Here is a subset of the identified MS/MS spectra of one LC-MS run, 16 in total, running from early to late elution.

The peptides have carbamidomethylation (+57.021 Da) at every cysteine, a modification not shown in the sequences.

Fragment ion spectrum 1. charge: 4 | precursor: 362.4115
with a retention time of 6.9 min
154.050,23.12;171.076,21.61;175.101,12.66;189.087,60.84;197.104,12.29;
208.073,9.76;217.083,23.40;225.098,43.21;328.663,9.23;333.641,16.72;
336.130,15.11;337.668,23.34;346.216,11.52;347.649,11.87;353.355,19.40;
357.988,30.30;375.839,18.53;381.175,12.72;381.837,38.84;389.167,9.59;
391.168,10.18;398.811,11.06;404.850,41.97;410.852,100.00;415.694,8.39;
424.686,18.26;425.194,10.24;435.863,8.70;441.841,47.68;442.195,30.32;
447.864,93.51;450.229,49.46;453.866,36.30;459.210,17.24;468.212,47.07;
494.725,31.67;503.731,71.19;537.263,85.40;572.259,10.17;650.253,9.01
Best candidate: SESHASSSHSSSTR
Reliability: 99%
Modifications: none
Precursor mass error: +2.6 ppm
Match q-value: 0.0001
Species: Toxoplasma gondii
Order taken from the database: S11-R14
Ions assigned: 450.229 -> y4, 537.263 -> y5, 337.668 -> y6^2+, 381.175 -> y7^2+, 468.212 -> y9^2+, 503.731 -> y10^2+, 572.259 -> y11^2+, 381.837 -> y11^3+, 410.852 -> y12^3+, 453.866 -> y13^3+, 217.083 -> b2, 328.663 -> y6-H2O^2+, 415.694 -> y8-H2O^2+, 459.210 -> y9-H2O^2+, 494.725 -> y10-H2O^2+, 189.087 -> a2, 197.104 -> SH-CO internal, 225.098 -> SH internal

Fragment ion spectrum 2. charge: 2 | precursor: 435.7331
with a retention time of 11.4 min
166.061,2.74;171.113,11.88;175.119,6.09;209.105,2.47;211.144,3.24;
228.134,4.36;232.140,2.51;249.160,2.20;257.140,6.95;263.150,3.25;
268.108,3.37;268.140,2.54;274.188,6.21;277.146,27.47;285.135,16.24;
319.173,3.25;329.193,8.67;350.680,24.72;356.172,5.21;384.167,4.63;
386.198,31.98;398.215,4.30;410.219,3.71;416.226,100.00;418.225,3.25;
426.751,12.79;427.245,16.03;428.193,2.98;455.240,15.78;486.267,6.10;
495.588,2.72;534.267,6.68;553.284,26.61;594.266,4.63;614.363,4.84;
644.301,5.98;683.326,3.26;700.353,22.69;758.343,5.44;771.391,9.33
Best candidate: VAFHPSGR
Reliability: 99%
Modifications: none
Precursor mass error: +1.0 ppm
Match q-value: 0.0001
Species: Toxoplasma gondii
Order taken from the database: none
Ions assigned: 175.119 -> y1, 232.140 -> y2, 319.173 -> y3, 416.226 -> y4, 553.284 -> y5, 277.146 -> y5^2+, 700.353 -> y6, 350.680 -> y6^2+, 771.391 -> y7, 386.198 -> y7^2+, 171.113 -> b2, 455.240 -> b4, 398.215 -> y4-H2O, 268.140 -> y5-H2O^2+, 683.326 -> y6-NH3, 427.245 -> a4, 257.140 -> FH-CO internal, 285.135 -> FH internal, 356.172 -> AFH internal

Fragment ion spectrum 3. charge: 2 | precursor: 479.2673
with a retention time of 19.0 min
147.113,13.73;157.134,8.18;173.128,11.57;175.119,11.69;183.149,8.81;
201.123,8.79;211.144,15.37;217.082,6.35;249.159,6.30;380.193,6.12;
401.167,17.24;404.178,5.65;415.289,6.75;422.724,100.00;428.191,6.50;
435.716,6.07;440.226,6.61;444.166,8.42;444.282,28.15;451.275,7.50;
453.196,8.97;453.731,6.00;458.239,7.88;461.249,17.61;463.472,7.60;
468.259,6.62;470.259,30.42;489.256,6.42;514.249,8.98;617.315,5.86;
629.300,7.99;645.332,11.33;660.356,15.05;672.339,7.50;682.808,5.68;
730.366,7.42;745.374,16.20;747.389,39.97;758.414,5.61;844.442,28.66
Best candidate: LPSTDPTVK
Reliability: 99%
Modifications: none
Precursor mass error: +2.3 ppm
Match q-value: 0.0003
Species: Toxoplasma gondii
Order taken from the database: T4-D5, P6-V8
Ions assigned: 147.113 -> y1, 444.282 -> y4, 660.356 -> y6, 747.389 -> y7, 844.442 -> y8, 422.724 -> y8^2+, 211.144 -> b2, 514.249 -> b5, 730.366 -> y7-NH3, 183.149 -> a2, 470.259 -> parent-H2O^2+, 173.128 -> TV-CO internal, 201.123 -> TV internal, 217.082 -> TD internal, 401.167 -> PSTD internal

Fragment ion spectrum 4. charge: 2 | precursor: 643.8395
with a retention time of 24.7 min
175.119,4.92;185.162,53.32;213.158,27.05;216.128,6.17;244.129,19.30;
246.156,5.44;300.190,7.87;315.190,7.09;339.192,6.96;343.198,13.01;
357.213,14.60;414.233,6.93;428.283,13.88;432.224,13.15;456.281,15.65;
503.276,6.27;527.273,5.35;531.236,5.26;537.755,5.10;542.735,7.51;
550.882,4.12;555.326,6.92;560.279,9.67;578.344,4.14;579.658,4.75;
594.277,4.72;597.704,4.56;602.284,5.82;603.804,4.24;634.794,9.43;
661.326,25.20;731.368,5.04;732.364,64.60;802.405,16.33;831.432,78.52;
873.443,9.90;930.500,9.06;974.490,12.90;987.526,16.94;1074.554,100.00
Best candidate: LAQTAAEVAAEGR
Reliability: 90%
Modifications: none
Precursor mass error: +1.4 ppm
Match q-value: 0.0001
Species: Toxoplasma gondii
Order taken from the database: L1-Q3, E7-A9, A10-G12
Ions assigned: 175.119 -> y1, 432.224 -> y4, 731.368 -> y7, 802.405 -> y8, 873.443 -> y9, 974.490 -> y10, 414.233 -> b4
Probable co-eluting peptide: LVSGVVATQGEAR/2 at m/z 643.86, with 213.158 -> b2, 246.156 -> y2, 300.190 -> b3, 357.213 -> b4, 456.281 -> b5, 560.279 -> y5, 661.326 -> y6, 732.364 -> y7, 831.432 -> y8, 930.500 -> y9, 987.526 -> y10, 1074.554 -> y11

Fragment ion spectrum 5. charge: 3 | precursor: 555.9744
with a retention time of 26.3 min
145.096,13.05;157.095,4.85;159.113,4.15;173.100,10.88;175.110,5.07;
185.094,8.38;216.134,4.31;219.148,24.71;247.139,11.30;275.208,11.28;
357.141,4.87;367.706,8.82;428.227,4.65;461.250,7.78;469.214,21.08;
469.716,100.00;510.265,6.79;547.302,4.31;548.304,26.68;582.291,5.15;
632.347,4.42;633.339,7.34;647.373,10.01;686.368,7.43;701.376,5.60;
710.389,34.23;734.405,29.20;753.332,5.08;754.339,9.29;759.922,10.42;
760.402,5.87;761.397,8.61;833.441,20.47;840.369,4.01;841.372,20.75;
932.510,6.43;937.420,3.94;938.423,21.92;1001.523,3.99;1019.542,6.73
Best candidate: FVSKIEEVSVSADKK
Reliability: 99%
Modifications: none
Precursor mass error: +1.7 ppm
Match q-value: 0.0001
Species: Toxoplasma gondii
Order taken from the database: S3-E7, S11-D13
Ions assigned: 275.208 -> y2, 548.304 -> y5, 647.373 -> y6, 734.405 -> y7, 367.706 -> y7^2+, 710.389 -> y13^2+, 759.922 -> y14^2+, 833.441 -> b7, 932.510 -> b8, 1019.542 -> b9, 760.402 -> b14^2+, 1001.523 -> b9-H2O, 219.148 -> a2, 216.134 -> SK internal

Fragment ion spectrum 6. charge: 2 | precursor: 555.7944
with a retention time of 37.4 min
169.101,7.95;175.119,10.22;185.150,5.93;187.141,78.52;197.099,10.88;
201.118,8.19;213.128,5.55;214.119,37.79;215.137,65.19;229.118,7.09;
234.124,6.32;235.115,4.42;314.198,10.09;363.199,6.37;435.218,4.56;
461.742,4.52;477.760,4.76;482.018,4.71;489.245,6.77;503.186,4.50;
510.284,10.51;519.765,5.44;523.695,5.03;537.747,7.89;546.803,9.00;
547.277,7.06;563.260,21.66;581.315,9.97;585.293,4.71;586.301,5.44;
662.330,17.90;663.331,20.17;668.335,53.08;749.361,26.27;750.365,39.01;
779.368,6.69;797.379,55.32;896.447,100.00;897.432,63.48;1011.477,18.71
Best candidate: TLVESAFSTR
Reliability: 99%
Modifications: none
Precursor mass error: +2.3 ppm
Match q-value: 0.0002
Species: Toxoplasma gondii
Order taken from the database: T1-L2, S5-F7, S8-T9
Ions assigned: 175.119 -> y1, 363.199 -> y3, 668.335 -> y6, 797.379 -> y7, 896.447 -> y8, 215.137 -> b2, 779.368 -> y7-H2O, 187.141 -> a2, 547.277 -> parent-NH3^2+, 229.118 -> VE internal

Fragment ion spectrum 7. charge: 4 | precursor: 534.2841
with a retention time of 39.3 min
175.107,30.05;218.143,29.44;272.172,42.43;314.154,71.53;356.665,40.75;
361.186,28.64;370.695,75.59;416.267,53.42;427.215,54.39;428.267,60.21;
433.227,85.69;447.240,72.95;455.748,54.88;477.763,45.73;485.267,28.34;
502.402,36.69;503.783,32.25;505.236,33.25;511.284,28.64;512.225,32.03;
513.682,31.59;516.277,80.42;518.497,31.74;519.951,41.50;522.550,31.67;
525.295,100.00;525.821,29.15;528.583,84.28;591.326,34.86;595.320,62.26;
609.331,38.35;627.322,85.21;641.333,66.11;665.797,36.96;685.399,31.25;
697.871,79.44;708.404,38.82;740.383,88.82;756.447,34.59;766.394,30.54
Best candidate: GHRFEILGM[Oxidation]TDAAKYPLAK
Reliability: 90%
Modifications: oxidation on M9
Precursor mass error: +1.5 ppm
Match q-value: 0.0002
Species: Toxoplasma gondii
Order taken from the database: G1-R3, F4-E5, M9-K19
Ions assigned: 641.333 -> y12^2+, 697.871 -> y13^2+, 595.320 -> y16^3+, 314.154 -> b5^2+, 740.383 -> b6, 370.695 -> b6^2+, 455.748 -> b8^2+, 609.331 -> y12-CH4SO^2+, 447.240 -> b8-NH3^2+

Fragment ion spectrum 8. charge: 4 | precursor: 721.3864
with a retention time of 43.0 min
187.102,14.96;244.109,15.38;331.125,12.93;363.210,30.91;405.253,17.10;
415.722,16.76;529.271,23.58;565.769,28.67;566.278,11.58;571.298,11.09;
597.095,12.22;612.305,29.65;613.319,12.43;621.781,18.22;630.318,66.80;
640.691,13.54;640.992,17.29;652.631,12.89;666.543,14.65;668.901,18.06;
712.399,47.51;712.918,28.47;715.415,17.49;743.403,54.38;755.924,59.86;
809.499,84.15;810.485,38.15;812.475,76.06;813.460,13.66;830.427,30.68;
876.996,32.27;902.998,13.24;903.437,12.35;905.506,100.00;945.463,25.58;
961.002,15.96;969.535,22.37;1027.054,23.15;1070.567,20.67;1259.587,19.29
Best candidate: RTEAATLSDQGELSSAETLLPPSKRPK
Reliability: 90%
Modifications: none
Precursor mass error: +0.7 ppm
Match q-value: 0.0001
Species: Toxoplasma gondii
Order taken from the database: R1-A5, L13-S15, A16-L20, P21-K27
Ions assigned: 809.499 -> y7, 405.253 -> y7^2+, 668.901 -> y12^2+, 812.475 -> y15^2+, 876.996 -> y16^2+, 905.506 -> y17^2+, 969.535 -> y18^2+, 1027.054 -> y19^2+, 1070.567 -> y20^2+, 529.271 -> b5, 630.318 -> b6, 743.403 -> b7, 415.722 -> b8^2+, 945.463 -> b9, 1259.587 -> b12, 612.305 -> b6-H2O, 621.781 -> b12-NH3^2+, 331.125 -> SDQ internal

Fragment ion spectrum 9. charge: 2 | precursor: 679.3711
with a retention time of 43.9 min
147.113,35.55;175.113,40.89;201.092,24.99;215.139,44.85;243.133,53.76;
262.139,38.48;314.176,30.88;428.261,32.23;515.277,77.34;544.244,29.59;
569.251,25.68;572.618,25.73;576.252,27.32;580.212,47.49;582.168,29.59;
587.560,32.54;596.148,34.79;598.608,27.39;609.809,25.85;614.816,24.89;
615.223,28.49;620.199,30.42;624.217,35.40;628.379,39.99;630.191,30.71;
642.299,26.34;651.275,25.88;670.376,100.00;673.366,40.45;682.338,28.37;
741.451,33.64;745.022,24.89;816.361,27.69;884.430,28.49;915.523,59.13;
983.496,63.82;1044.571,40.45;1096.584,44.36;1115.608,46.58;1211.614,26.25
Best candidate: LEAESSLLSPGVR
Reliability: 99%
Modifications: none
Precursor mass error: +2.0 ppm
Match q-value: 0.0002
Species: Toxoplasma gondii
Order taken from the database: L1-E2, L8-S9, P10-R13
Ions assigned: 428.261 -> y4, 628.379 -> y6, 741.451 -> y7, 915.523 -> y9, 1044.571 -> y10, 1115.608 -> y11, 243.133 -> b2, 314.176 -> b3, 215.139 -> a2

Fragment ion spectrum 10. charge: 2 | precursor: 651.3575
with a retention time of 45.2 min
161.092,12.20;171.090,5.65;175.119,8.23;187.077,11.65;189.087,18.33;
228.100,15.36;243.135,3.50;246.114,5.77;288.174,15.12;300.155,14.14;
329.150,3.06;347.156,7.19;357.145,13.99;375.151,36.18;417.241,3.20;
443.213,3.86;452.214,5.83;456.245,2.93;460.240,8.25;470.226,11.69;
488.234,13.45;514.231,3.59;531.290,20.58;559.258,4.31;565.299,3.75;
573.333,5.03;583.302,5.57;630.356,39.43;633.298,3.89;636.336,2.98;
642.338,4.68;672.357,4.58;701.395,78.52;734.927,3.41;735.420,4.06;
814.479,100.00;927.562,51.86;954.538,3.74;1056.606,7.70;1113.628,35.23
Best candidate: STGEILAVNEIR
Reliability: 99%
Modifications: none
Precursor mass error: +1.4 ppm
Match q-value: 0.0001
Species: Toxoplasma gondii
Order taken from the database: S1-T2, N9-I11
Ions assigned: 175.119 -> y1, 531.290 -> y4, 630.356 -> y5, 701.395 -> y6, 814.479 -> y7, 927.562 -> y8, 1056.606 -> y9, 1113.628 -> y10, 189.087 -> b2, 375.151 -> b4, 488.234 -> b5, 672.357 -> b7, 228.100 -> b3-H2O, 357.145 -> b4-H2O, 470.226 -> b5-H2O, 161.092 -> a2, 347.156 -> a4, 460.240 -> a5, 243.135 -> EI internal, 300.155 -> GEI internal, 456.245 -> VNEI internal

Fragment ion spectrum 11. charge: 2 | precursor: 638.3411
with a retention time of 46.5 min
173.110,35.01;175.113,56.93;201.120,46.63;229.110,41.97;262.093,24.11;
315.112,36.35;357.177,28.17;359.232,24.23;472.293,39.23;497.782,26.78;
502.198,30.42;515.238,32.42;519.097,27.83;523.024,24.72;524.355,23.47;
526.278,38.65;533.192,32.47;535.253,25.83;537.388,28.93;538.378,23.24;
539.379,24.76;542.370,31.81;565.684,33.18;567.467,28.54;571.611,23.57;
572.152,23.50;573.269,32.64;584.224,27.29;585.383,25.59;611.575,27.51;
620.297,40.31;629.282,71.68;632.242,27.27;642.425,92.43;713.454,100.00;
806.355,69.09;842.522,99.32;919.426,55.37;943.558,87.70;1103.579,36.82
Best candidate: ATCTEAGLLALR
Reliability: 90%
Modifications: only the fixed ones
Precursor mass error: +1.9 ppm
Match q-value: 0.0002
Species: Toxoplasma gondii
Order taken from the database: A1-T2, G7-L9, A10-R12
Ions assigned: 359.232 -> y3, 642.425 -> y6, 713.454 -> y7, 842.522 -> y8, 943.558 -> y9, 1103.579 -> y10, 315.112 -> b3-H2O

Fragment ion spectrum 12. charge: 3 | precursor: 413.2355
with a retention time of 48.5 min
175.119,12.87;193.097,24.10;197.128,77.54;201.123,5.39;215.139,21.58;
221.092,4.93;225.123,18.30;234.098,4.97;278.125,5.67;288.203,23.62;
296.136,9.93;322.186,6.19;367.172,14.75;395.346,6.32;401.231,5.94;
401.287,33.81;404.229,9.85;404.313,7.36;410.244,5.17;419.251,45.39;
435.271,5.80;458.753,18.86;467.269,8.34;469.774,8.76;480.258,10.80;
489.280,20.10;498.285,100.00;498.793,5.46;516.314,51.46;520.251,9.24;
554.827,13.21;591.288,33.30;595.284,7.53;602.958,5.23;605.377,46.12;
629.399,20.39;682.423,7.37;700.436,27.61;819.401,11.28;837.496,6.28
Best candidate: ELGTHALDLLR
Reliability: 99%
Modifications: none
Precursor mass error: +1.6 ppm
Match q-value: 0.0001
Species: Toxoplasma gondii
Order taken from the database: none
Ions assigned: 175.119 -> y1, 288.203 -> y2, 401.287 -> y3, 516.314 -> y4, 629.399 -> y5, 700.436 -> y6, 837.496 -> y7, 419.251 -> y7^2+, 469.774 -> y8^2+, 498.285 -> y9^2+, 554.827 -> y10^2+, 682.423 -> y6-H2O, 410.244 -> y7-H2O^2+, 489.280 -> y9-H2O^2+, 225.123 -> b2-H2O, 520.251 -> b5-H2O, 591.288 -> b6-H2O, 819.401 -> b8-H2O, 215.139 -> a2, 278.125 -> GTH-H2O internal, 296.136 -> GTH internal, 322.186 -> HAL internal, 367.172 -> GTHA internal

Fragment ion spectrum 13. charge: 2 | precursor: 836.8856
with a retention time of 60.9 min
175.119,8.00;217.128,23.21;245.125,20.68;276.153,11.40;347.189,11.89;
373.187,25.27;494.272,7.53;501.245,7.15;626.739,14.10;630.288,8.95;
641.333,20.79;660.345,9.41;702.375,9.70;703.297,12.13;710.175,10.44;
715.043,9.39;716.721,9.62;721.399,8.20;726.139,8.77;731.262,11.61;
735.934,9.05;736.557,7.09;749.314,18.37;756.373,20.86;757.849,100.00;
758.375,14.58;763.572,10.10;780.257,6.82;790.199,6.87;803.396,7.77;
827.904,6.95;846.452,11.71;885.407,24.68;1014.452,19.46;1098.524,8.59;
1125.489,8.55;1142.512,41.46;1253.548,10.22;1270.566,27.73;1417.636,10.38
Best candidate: SAPFQQEEDFFATR
Reliability: 99%
Modifications: none
Precursor mass error: +2.2 ppm
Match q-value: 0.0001
Species: Toxoplasma gondii
Order taken from the database: S1-A2, D9-F10, F11-T13
Ions assigned: 175.119 -> y1, 494.272 -> y4, 756.373 -> y6, 885.407 -> y7, 1014.452 -> y8, 1142.512 -> y9, 1270.566 -> y10, 1417.636 -> y11, 757.849 -> y12^2+, 1125.489 -> y9-NH3, 1253.548 -> y10-NH3, 373.187 -> PFQ internal, 501.245 -> PFQQ internal, 630.288 -> PFQQE internal

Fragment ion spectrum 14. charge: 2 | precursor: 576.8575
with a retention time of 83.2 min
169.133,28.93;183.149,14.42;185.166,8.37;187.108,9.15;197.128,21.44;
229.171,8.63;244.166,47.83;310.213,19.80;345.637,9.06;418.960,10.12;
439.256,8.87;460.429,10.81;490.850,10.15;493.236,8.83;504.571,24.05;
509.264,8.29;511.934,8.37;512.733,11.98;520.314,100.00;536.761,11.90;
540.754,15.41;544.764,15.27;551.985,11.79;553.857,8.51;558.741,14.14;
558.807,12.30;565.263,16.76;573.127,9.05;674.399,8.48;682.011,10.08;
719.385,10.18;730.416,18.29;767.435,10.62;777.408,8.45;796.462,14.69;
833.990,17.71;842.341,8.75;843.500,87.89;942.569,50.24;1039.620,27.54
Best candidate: IPVLELLMPK
Reliability: 99%
Modifications: none
Precursor mass error: +1.4 ppm
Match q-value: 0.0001
Species: Toxoplasma gondii
Order taken from the database: E5-M8, P9-K10
Ions assigned: 244.166 -> y2, 730.416 -> y6, 843.500 -> y7, 942.569 -> y8, 1039.620 -> y9, 520.314 -> y9^2+, 310.213 -> b3, 183.149 -> a2, 169.133 -> PV-CO internal, 197.128 -> PV internal, 439.256 -> PVLE internal

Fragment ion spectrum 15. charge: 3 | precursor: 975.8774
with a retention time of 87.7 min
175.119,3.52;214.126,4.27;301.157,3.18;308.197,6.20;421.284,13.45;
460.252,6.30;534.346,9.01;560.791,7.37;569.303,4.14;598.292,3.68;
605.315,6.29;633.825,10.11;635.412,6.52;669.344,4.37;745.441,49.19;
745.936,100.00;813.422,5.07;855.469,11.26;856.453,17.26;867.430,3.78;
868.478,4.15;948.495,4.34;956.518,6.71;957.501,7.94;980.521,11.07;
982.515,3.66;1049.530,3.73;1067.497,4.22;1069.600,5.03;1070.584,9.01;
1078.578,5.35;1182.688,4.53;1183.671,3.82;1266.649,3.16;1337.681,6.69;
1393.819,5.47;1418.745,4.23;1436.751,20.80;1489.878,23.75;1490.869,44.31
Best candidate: AAAAGGGLGPSGISAAGAVPPLLLTPALNGVER
Reliability: 90%
Modifications: none
Precursor mass error: +0.7 ppm
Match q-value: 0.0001
Species: Toxoplasma gondii
Order taken from the database: A1-L8, G9-G12, S14-G17, P20-L22, P26-N29, G30-E32
Ions assigned: 175.119 -> y1, 460.252 -> y4, 855.469 -> y8, 956.518 -> y9, 1069.600 -> y10, 1182.688 -> y11, 1489.878 -> y14, 745.441 -> y14^2+, 569.303 -> b8, 867.430 -> b12, 980.521 -> b13, 1266.649 -> b17, 1337.681 -> b18, 1436.751 -> b19, 1049.530 -> b14-H2O, 1418.745 -> b19-H2O, 308.197 -> PPL internal, 421.284 -> PPLL internal, 635.412 -> PPLLLT internal

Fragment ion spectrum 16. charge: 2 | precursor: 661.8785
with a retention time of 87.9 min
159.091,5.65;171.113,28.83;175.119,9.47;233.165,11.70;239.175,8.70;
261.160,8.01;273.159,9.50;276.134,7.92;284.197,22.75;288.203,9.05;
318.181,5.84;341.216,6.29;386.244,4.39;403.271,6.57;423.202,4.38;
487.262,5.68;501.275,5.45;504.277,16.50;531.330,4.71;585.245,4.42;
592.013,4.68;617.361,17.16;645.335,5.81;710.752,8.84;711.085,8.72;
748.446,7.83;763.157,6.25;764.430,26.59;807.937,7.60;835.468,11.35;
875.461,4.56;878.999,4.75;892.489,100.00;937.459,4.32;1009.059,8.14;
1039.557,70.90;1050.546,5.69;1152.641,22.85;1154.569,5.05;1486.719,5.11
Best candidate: GILFGAFLSEIR
Reliability: 99%
Modifications: none
Precursor mass error: +2.3 ppm
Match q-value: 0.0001
Species: Toxoplasma gondii
Order taken from the database: G1-I2, S9-E10
Ions assigned: 175.119 -> y1, 288.203 -> y2, 504.277 -> y4, 617.361 -> y5, 764.430 -> y6, 835.468 -> y7, 892.489 -> y8, 1039.557 -> y9, 1152.641 -> y10, 171.113 -> b2, 284.197 -> b3, 875.461 -> y8-NH3, 233.165 -> LF-CO internal, 261.160 -> LF internal, 276.134 -> FGA internal, 318.181 -> LFG internal, 423.202 -> FGAF internal

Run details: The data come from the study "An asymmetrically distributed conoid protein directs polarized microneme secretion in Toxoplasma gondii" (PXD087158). Sampled organism(s): Toxoplasma gondii ME49. Conditions of this sample: extract: streptavidin enrichment of biotinylated proteins, in-gel tryptic digest. Enzymatic digestion was performed using trypsin.